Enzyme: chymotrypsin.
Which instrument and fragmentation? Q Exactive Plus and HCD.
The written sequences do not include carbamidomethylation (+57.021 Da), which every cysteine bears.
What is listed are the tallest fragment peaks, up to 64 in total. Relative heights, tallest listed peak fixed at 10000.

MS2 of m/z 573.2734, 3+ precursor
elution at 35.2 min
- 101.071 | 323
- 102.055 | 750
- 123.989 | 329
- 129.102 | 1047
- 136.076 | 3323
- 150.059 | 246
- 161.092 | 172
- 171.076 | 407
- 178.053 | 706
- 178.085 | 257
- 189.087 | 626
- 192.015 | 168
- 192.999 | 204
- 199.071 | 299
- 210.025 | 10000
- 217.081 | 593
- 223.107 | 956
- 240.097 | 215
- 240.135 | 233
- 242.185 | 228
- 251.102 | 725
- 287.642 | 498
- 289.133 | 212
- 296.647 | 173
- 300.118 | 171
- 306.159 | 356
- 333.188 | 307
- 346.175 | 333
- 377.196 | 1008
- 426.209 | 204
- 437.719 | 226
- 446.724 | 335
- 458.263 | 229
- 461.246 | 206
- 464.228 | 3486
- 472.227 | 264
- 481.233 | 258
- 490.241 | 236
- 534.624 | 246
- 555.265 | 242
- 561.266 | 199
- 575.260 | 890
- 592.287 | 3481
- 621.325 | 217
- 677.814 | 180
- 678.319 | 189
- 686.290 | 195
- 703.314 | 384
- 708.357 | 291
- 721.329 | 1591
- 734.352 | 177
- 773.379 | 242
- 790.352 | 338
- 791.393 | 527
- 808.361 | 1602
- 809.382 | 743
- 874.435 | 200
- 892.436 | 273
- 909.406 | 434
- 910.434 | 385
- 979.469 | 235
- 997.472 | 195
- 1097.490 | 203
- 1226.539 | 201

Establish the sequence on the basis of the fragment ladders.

The precursor at m/z 573.2734, charge 3+, has a neutral mass of 1716.798 Da.

The y ions, taken from the C-terminus, build up from water plus a proton (19.018):
y1 150.059: +131.041 = M
y2 306.159: +156.100 = R
y3 377.196: +71.037 = A
y4 464.228: +87.032 = S
y5 592.287: +128.059 = Q
y6 721.329: +129.042 = E
y7 808.361: +87.032 = S
y8 909.406: +101.045 = T
y10 1097.490: +188.084 = a gap that fits S + T (order open)
y11 1226.539: +129.049 = E
Going from the last y ion to the whole peptide (MH+): 491.27 = a stretch of undetermined residues

b ladder from the N-terminus, baseline proton = 1.007:
b2 251.102: +250.095 = a gap that fits S + Y (order open)
b? 621.325: +370.223 = a stretch of undetermined residues
b? 708.357: +87.032 = S
b? 997.472: +289.115 = a stretch of undetermined residues

Across the two ladders, b 251.102 to the complement of y 1226.539: 241.17 = a gap that fits K + L/I (order open)
Across the two ladders, b 708.357 to the complement of y 909.406: 101.05 = T

That gives <gap 250.095><gap 241.17>ESTTSEQSARM; these steps do not settle the rest.

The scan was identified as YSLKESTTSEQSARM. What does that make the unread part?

YS weighs 250.095, for the gap of 250.095.
LK weighs 241.179, for the gap of 241.17.
Whole peptide: calculated 1716.799 Da, measured 1716.798.

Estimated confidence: 0.99
Matched peaks: y(4) 464.228; y(5) 592.287; imm(Y) 136.076; y(7) 808.361; y(6) 721.329; y(3) 377.196; a(2) 223.107; y(5)-NH3 575.260; imm(E) 102.055; b(2) 251.102; internal ST 189.087; internal ES 217.081; b(7)-H2O 791.393; y(5)-H2O^2+ 287.642; y(8) 909.406; internal ST-H2O 171.076; y(6)-H2O 703.314; y(2) 306.159; y(7)-H2O 790.352; b(8)-H2O^2+ 446.724; b(3)-H2O 346.175; imm(Q) 101.071; internal ES-H2O 199.071; b(6) 708.357; b(8)-H2O 892.436; y(1) 150.059; b(9)-H2O^2+ 490.241; b(9)-H2O 979.469; internal SLKE 458.263; internal LK 242.185; b(5) 621.325; y(2)-NH3 289.133; y(10) 1097.490; y(11) 1226.539; b(9) 997.472; y(12)^2+ isotope 678.319; y(12)^2+ 677.814; y(13)^2+ 734.352; y(5)^2+ 296.647; internal ST-CO 161.092